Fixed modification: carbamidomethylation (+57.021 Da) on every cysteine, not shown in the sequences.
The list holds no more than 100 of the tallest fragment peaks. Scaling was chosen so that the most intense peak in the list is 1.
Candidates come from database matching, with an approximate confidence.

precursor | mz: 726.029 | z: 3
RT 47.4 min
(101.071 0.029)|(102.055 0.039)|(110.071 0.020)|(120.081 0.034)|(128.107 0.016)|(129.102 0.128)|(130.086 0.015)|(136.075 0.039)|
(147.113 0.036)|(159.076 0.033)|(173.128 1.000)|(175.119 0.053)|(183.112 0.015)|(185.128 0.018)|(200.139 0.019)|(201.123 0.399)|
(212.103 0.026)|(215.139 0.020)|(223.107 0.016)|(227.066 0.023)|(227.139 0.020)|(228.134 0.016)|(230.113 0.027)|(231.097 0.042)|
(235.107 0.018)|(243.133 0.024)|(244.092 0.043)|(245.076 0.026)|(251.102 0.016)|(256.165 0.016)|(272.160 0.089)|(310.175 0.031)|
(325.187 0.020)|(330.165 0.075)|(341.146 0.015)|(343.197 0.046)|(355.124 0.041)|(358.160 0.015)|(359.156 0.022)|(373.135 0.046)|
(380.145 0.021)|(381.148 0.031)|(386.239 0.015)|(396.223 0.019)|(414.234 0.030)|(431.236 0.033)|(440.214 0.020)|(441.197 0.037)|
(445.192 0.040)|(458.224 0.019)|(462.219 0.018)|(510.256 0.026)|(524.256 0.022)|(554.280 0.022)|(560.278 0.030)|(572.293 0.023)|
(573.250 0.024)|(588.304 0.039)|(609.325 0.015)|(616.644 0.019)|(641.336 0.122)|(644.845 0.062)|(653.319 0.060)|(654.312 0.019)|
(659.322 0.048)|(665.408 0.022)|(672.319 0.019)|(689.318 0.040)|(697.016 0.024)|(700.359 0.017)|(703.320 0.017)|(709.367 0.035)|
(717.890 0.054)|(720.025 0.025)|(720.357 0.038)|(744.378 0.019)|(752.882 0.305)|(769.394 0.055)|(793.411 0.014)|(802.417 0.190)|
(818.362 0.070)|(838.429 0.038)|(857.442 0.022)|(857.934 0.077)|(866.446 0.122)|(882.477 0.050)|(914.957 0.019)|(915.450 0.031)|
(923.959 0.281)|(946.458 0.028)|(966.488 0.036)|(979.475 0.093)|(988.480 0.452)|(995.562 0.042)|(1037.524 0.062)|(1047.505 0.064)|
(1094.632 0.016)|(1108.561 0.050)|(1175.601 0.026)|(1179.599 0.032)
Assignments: 175.119 = y1, 431.236 = y3, 560.278 = y4, 689.318 = y5, 818.362 = y6, 946.458 = y7, 1047.505 = y8, 524.256 = y8++, 1175.601 = y9, 588.304 = y9++, 644.845 = y10++, 709.367 = y11++, 752.882 = y12++, 802.417 = y13++, 866.446 = y14++, 923.959 = y15++, 988.480 = y16++, 659.322 = y16+++, 697.016 = y17+++, 201.123 = b2, 330.165 = b3, 445.192 = b4, 573.250 = b5, 672.319 = b6, 744.378 = b13++, 700.359 = y11-H2O++, 793.411 = y13-H2O++, 857.442 = y14-H2O++, 857.934 = y14-NH3++, 914.957 = y15-H2O++, 915.450 = y15-NH3++, 979.475 = y16-H2O++, 183.112 = b2-H2O, 654.312 = b6-H2O, 173.128 = a2, 720.025 = precursor-H2O+++, 720.357 = precursor-NH3+++, 200.139 = internal QV-CO, 215.139 = internal LE-CO, 227.066 = internal ED-H2O, 228.134 = internal QV, 243.133 = internal LE, 244.092 = internal DQ, 245.076 = internal ED, 355.124 = internal EDQ-H2O, 358.160 = internal LED, 373.135 = internal EDQ, 101.071 = imm. Q, 102.055 = imm. E
Candidate: SLEDQVSELKTKEEEQQR
Probability: 99%
Formula: C89H150N26O37 | Monoisotopic mass: 2175.0655 Da | Share of listed intensity explained: 71% | Bond coverage: 16 of 17 | Source protein: Myosin-8 (MYH8, P13535) | Residues: 1254-1271 | Taxon: Homo sapiens

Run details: This one is from Homo sapiens. Protease used: trypsin. Peptides were fragmented with HCD.